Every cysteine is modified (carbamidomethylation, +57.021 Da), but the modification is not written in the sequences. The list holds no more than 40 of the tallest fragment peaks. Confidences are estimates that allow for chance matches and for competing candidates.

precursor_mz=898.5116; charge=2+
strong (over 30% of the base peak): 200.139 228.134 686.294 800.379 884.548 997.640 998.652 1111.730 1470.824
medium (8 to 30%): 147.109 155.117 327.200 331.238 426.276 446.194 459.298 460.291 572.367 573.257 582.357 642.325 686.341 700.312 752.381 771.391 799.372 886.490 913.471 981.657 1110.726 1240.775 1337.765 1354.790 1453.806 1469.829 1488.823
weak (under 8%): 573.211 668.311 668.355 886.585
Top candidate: NLVDDEILAQLIQLAK
Certainty: 0.99
Precursor neutral mass: 1795.009 Da
Residues the ladder does not order: N1-L2, D5-E6, A9-L11, L14-K16
Marked peaks:
a2: 200.139
b2: 228.134
b3: 327.200
y3: 331.238
y4: 459.298
y5: 572.367
b6: 686.294
a7: 771.391
b7: 799.372
y8: 884.548
y9: 997.640
y10: 1110.726
y12-17: 1337.765
y12: 1354.790
y13: 1469.829

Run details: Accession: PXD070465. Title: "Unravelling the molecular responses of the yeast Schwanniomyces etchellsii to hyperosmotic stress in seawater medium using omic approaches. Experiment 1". Conditions of this sample: organism: Schwanniomyces etchellsii; strain: CECT 11406; material: yeast cells. The digestion used trypsin. The instrument used was TripleTOF 6600+.